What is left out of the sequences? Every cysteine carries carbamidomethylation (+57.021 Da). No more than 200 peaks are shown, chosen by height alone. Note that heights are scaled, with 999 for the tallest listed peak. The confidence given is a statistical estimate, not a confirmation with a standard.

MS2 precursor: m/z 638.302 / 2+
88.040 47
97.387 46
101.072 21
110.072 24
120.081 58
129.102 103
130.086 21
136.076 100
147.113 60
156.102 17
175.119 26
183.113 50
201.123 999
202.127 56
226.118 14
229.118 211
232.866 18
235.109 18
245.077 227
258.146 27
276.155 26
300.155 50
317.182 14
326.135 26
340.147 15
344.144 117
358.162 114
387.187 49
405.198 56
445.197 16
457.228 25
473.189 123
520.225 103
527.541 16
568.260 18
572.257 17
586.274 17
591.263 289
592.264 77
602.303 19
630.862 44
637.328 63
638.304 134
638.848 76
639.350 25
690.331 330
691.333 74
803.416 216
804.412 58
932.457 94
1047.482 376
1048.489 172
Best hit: DIDELVADEEK (99%)
Mods: none; Formula: C53H86N12O24; Share of listed intensity explained: 85%
Assignments: a2 (201.12), y9 (1047.48), y6 (690.33), y5 (591.26), internal DE (245.08), y7 (803.42), b2 (229.12), y9 isotope (1048.49), prec(2+) (638.30), b4 (473.19), b3 (344.14), internal IDE (358.16), y1-H2O (129.10), y4 (520.23), y8 (932.46), y5 isotope (592.26), y6 isotope (691.33), y1 (147.11), y7 isotope (804.41), a2 isotope (202.13), y3 (405.20), y3-H2O (387.19), a1 (88.04), y2-H2O (258.15), y2 (276.16), b3-H2O (326.14), internal DELV (457.23), y1-NH3 (130.09), b5-H2O (568.26), b5 (586.27)

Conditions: Proteolysis: trypsin. The spectra were recorded on Q Exactive Plus.